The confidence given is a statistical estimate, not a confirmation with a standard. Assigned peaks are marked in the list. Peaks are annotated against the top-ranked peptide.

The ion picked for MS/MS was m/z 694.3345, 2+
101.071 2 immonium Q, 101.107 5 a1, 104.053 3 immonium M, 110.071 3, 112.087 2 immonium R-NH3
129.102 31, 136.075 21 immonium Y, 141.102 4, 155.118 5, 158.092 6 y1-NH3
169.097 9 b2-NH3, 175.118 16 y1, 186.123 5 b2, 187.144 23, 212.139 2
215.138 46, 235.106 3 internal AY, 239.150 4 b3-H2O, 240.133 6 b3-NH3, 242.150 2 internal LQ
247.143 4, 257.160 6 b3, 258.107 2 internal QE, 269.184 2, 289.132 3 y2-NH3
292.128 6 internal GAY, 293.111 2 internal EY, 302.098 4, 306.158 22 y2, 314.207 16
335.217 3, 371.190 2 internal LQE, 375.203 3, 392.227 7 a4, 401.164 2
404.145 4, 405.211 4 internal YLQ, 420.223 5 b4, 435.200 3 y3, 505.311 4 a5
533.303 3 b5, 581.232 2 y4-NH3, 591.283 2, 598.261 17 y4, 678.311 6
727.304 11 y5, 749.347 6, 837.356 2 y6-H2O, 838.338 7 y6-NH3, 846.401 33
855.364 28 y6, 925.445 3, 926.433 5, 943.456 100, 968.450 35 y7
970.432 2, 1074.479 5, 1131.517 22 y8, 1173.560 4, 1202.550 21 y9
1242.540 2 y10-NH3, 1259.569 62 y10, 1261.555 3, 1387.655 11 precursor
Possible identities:
* KGAYLQEYEMR 99%
Modified residues: none; Calculated mass: 1386.6602 Da; Share of listed intensity explained: 54%; Backbone bonds with an ion: 10 of 10; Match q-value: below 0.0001; From protein: S-adenosyl-l-methionine hydroxide adenosyltransferase C-terminal domain-containing protein (HMPREF9195_00383, A0AA87TH62)
Likely also present: TLVMPPASSNGTGR [z=2] - 215.138 [b2], 314.207 [b3], 591.283 [y6], 678.311 [y7], 749.347 [y8], 846.401 [y9], 943.456 [y10], 1173.560 [y12]

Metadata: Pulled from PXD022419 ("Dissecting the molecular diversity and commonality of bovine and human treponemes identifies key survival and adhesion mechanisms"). Sample details: material: cell pellet. The protease here was trypsin. Note that the instrument was Q Exactive.